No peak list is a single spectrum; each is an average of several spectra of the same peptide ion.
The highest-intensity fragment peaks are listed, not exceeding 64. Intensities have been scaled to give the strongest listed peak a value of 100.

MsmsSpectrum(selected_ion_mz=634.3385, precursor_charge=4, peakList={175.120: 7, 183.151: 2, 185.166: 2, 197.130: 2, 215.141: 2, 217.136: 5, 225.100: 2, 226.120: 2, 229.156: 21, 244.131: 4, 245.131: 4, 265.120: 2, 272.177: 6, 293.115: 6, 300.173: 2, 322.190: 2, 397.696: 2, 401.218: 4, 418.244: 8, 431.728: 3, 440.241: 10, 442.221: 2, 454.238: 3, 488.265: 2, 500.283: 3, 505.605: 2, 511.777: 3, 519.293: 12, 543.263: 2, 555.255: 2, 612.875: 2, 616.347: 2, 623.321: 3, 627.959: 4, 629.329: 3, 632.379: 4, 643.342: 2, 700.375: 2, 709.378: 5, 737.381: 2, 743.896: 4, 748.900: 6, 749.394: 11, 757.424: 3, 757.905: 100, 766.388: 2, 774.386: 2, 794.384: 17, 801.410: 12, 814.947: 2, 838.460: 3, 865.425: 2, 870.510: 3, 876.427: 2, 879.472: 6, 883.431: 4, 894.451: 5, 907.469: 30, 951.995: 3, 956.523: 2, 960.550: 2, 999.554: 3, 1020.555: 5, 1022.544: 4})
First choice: SGVLEHGNILPGERDLSQLTGVSR
Confidence in the match: high, 99%
Modified residues: none
Chemical formula: C107H180N34O37
Intensity explained: 64%
Protein match: HTH-type transcriptional regulator GgaR (ggaR, P0ACM5)
Location: 38-61
Taxon: Escherichia coli
Order taken from the database: S1-V3, L4-H6, G7-N8, G12-E13, R14-D15, L16-Q18, G21-S23
Annotated peaks: 175.120 [y1]; 418.244 [y4]; 519.293 [y5]; 632.379 [y6]; 960.550 [y9]; 616.347 [y11^2+]; 709.378 [y13^2+]; 757.905 [y14^2+]; 505.605 [y14^3+]; 956.523 [y18^2+]; 244.131 [b3]; 623.321 [b6]; 794.384 [b8]; 397.696 [b8^2+]; 907.469 [b9]; 454.238 [b9^2+]; 1020.555 [b10]; 951.995 [b18^2+]; 401.218 [y4-17]; 700.375 [y13-18^2+]; 748.900 [y14-18^2+]; 749.394 [y14-17^2+]; 226.120 [b3-18]; 766.388 [a8]; 879.472 [a9]; 197.130 [internal LT-18]; 215.141 [internal LT]; 555.255 [internal PGERD]

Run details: The sample comes from Escherichia coli. The fragments were produced by HCD.